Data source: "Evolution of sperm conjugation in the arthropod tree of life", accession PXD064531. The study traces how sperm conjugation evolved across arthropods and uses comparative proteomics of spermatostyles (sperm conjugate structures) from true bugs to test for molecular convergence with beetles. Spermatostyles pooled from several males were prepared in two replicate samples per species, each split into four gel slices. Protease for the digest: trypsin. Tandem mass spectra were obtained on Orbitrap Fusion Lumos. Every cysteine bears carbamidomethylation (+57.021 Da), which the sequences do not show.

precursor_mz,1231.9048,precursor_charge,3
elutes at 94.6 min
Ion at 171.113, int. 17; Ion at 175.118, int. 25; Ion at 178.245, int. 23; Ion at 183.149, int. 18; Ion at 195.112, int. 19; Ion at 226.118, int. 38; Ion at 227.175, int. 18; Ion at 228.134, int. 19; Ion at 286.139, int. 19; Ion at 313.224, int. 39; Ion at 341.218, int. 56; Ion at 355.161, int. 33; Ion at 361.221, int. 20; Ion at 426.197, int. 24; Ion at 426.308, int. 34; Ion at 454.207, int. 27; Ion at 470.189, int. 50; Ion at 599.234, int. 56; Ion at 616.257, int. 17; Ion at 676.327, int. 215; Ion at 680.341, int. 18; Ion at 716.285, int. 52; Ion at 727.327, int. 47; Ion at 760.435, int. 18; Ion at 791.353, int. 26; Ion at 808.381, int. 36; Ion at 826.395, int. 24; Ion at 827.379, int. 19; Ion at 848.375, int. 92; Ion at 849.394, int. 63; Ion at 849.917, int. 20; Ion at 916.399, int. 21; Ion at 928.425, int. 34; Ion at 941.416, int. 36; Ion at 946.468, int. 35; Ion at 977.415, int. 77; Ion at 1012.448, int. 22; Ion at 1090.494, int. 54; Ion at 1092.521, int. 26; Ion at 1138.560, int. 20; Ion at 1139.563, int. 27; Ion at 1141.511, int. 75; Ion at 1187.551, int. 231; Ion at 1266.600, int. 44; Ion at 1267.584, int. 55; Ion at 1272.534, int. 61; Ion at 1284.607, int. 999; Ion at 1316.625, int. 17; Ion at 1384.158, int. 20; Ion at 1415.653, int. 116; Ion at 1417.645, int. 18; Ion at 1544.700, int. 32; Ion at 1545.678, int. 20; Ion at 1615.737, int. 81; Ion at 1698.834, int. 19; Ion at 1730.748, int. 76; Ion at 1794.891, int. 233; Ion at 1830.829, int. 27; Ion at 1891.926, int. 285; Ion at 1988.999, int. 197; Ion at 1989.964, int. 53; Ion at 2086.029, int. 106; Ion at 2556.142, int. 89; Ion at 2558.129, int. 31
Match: LGLGIDEDDPLPQEDEKVDAEMPPLEGDGEEVSR - confident
Chemical formula: C155H245N39O63S | Explained intensity: 61% | Protein: Heat shock protein 83 (g.26355, A0A1B6GXP7) | Neutral mass: 3692.693 Da | Order not shown by the fragments: L1-G2, L3-G4, I5-D9, P10-L11, P12-V18, G29-E31, V32-S33
Fragment ions: 171.113 = b2, 175.118 = y1, 195.112 = PP internal, 226.118 = PQ internal, 228.134 = GLG internal, 286.139 = GID internal, 313.224 = a4, 341.218 = b4, 355.161 = PQE internal, 361.221 = y3, 470.189 = PQED internal, 599.234 = PQEDE internal, 676.327 = y6, 727.327 = PQEDEK internal, 791.353 = y7, 848.375 = y8, 928.425 = b9, 977.415 = y9, 1090.494 = y10, 1138.560 = b11, 1139.563 = b11 iso1, 1187.551 = y11, 1266.600 = y12-H2O, 1267.584 = y12-NH3, 1284.607 = y12, 1415.653 = y13, 1544.700 = y14, 1615.737 = y15, 1730.748 = y16, 2556.142 = y23